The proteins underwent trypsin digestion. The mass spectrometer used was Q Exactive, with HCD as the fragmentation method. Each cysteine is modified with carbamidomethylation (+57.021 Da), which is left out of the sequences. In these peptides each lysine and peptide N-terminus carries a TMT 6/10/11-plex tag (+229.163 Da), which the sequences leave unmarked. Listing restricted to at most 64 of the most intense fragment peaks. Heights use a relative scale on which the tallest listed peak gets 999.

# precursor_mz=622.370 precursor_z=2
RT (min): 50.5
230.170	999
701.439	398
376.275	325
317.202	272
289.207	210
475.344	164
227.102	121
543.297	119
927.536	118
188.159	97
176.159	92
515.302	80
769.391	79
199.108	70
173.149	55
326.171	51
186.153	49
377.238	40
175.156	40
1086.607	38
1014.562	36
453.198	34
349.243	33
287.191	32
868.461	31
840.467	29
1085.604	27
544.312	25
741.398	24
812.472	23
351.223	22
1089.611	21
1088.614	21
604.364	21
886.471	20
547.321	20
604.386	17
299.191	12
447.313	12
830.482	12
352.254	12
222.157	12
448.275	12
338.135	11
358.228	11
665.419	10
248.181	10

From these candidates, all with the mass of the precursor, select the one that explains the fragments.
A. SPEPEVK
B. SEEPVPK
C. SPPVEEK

A, namely SPEPEVK. Totals of matched b and y ions: 11 for A, 4 for B and 5 for C.

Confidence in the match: 99%
Ion assignments:
- tag ion, 230.170
- y4, 701.439
- y1, 376.275
- b1, 317.202
- a1, 289.207
- y2, 475.344
- PE internal, 227.102
- b3, 543.297
- y6, 927.536
- a3, 515.302
- b5, 769.391
- PE-28 internal, 199.108
- PEV internal, 326.171
- PEPE internal, 453.198
- b6, 868.461
- a6, 840.467
- a5, 741.398
- y5-18, 812.472
- y4^2+, 351.223
- y3, 604.386
- y5, 830.482